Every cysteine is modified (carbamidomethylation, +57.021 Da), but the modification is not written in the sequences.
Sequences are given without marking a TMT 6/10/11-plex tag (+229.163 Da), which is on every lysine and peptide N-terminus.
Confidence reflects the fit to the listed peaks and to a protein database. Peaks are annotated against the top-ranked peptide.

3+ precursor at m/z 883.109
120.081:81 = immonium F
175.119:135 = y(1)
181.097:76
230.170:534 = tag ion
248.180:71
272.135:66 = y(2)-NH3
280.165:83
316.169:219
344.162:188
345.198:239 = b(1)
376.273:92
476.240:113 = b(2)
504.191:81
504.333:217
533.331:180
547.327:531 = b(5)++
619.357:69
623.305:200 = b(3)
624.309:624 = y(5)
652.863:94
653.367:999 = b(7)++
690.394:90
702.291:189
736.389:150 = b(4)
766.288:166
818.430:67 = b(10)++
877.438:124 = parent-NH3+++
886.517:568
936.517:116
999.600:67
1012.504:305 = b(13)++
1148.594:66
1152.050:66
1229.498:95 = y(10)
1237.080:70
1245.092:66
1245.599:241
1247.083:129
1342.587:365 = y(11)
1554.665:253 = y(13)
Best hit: DMFLKPDLGCCLDFSTNR
Confidence: 0.99
Mods: only the fixed ones
Formula: C109[13C]8H185N27[15N]2O34S3
Theoretical neutral mass: 2646.3010 Da
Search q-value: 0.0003
Protein's organism: Gallus gallus
Neutral mass: 2646.305 Da
Order taken from the database: P6-D7, G9-C10, C11-D13, F14-N17

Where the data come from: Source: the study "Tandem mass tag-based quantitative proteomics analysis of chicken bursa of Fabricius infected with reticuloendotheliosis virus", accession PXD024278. The biological material was derived from Gallus gallus. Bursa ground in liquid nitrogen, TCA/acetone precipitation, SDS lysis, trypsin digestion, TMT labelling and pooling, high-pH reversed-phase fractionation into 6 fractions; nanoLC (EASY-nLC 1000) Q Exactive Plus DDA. Sample conditions: strain: specific-pathogen-free chicken; material: bursa of Fabricius; fraction: 8. Cleavage enzyme: trypsin. How were the spectra acquired? On Q Exactive Plus, using HCD.